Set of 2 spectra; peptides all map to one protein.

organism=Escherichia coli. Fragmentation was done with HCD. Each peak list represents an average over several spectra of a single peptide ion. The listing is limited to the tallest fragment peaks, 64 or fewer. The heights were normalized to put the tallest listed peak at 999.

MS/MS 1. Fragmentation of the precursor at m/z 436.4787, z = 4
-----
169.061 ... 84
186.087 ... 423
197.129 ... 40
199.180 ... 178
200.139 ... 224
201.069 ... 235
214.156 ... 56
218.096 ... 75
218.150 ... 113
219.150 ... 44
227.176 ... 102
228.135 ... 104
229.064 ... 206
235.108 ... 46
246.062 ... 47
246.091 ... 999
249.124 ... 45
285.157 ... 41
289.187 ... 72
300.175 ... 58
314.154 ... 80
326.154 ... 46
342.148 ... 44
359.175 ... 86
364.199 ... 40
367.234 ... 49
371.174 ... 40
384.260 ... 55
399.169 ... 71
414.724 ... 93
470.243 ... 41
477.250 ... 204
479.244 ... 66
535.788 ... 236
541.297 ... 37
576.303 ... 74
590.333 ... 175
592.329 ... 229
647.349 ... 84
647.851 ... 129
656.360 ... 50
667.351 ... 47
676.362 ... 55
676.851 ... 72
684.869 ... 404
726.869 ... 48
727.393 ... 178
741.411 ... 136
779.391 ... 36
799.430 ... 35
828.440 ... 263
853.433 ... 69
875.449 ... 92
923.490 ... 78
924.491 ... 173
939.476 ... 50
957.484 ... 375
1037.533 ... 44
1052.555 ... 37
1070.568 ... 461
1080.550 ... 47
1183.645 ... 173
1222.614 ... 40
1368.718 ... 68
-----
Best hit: M(+15.99)NIGQILETHLGMAAK - almost certain
Peak annotations: int GQ at 186.09; int IL-CO at 199.18; y2-H2O at 200.14; y2 at 218.15; y2 iso1 at 219.15; int IL at 227.18; int NI at 228.14; int NIG at 285.16; y3 at 289.19; y7++ at 364.20; y8++ at 414.72; y9-H2O++ at 470.24; y5 at 477.25; y9++ at 479.24; y10++ at 535.79; y6 at 590.33; y11++ at 592.33; y12-H2O++ at 647.35; y12-NH3++ at 647.85; y12++ at 656.36; y13-NH3++ at 676.36; y13++ at 684.87; y7 at 727.39; y14++ at 741.41; y8 at 828.44; y9-H2O at 939.48; y9 at 957.48; y10-H2O at 1052.56; y10 at 1070.57; y11 at 1183.65

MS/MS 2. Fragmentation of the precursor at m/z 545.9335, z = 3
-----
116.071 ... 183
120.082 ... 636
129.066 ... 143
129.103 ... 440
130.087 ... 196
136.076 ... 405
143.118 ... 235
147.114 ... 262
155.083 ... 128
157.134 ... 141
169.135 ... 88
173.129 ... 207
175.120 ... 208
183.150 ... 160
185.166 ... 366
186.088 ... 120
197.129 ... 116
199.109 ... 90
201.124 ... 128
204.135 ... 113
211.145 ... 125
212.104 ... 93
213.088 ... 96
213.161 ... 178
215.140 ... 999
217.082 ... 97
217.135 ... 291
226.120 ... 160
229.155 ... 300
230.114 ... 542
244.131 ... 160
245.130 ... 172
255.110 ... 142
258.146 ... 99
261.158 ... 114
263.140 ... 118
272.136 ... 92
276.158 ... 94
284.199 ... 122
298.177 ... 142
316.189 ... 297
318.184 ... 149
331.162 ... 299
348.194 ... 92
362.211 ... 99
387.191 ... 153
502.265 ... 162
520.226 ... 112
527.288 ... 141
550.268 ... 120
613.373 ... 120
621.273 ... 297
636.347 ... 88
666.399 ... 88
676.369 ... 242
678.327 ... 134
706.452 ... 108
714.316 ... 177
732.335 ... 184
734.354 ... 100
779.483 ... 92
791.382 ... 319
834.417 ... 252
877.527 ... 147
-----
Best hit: DRW(+31.99)LELGLTDEEK - almost certain
Peak annotations: y1-H2O at 129.10; y1-NH3 at 130.09; y1 at 147.11; b2-NH3 at 255.11; y2-H2O at 258.15; b2 at 272.14; y2 at 276.16; int LGL at 284.20; y3-H2O at 387.19; y4 at 520.23; y5 at 621.27; b5-H2O at 714.32; b5 at 732.34; y6 at 734.35; y7 at 791.38

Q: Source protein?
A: DNA-directed RNA polymerase subunit beta (rpoB, P0A8V2).

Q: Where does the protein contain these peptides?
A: DRWLELGLTDEEK (995-1007), MNIGQILETHLGMAAK (1107-1122).

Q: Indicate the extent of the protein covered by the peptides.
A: Coverage by residue: 29 of 1342 (2%).